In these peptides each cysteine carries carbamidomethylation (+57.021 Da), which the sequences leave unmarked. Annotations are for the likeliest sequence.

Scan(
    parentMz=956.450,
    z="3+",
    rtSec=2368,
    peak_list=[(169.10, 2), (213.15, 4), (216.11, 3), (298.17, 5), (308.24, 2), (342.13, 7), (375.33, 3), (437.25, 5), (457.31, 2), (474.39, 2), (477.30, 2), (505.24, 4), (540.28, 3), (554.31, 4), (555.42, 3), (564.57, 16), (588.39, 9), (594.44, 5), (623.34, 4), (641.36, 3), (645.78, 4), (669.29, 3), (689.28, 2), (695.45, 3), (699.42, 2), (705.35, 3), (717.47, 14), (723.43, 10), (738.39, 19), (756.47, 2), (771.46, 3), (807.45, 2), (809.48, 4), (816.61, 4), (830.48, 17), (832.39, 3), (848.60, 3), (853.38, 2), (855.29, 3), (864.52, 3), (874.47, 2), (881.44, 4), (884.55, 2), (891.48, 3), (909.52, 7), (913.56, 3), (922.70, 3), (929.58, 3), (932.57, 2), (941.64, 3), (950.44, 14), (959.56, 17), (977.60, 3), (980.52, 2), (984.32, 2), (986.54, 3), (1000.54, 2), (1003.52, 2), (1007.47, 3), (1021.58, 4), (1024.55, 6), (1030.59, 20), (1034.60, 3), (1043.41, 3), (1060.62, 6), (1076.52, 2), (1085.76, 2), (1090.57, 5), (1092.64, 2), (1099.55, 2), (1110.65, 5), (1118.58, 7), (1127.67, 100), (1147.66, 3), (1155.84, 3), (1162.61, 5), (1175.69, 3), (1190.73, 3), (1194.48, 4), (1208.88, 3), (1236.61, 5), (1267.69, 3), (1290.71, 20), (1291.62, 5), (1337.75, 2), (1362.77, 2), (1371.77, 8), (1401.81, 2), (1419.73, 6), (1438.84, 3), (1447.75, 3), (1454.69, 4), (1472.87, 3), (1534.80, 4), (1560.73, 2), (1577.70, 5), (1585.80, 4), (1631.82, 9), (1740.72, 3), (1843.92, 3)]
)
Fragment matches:
375.33  y3 +VTR
474.39  y4 +V
588.39  y5 +N
717.47  y6 +E
830.48  y7 +L
959.56  y8 +E
1030.59  y9 +A
1127.67  y10 +P
564.57  y10^2+
1290.71  y11 +Y
1419.73  y12 +E
1534.80  y13 +D
1631.82  y14 +P
816.61  y14^2+
1843.92  y16 +PD
216.11  b2 +TN
594.44  b6
723.43  b7 +E
909.52  b8 +W
1024.55  b9 +D
1236.61  b11 +PD
1577.70  b14 +PDE
1740.72  b15 +Y
457.31  y4-NH3
699.42  y6-H2O
941.64  y8-H2O
1110.65  y10-NH3
705.35  b7-H2O
891.48  b8-H2O
1007.47  b9-NH3
1560.73  b14-NH3
695.45  a7
950.44  precursor-H2O^3+
1291.62  y11 isotope
What it could be:
1) TNAPPLEWDPDPDEYPAELENVVTR, almost certain
Mods: none
Formula: C127H187N31O45
Calculated monoisotopic mass: 2866.3297 Da
Cleavages seen: 17 of 24
Observed mass: 2866.328 Da

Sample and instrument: The sample: run type: fraction series; organism: Candidatus Nanohaloarchaeum antarcticus with Halorubrum lacusprofundi (enrichment co-culture); material: cells (whole cell protein extract); extract: SDS-PAGE gel slice, in-gel trypsin digest; fraction: gel slice below 52 kDa. enzyme=trypsin. The mass spectrometer was Orbitrap Fusion Lumos. Fragment masses are of low resolution, good to about 0.5 m/z.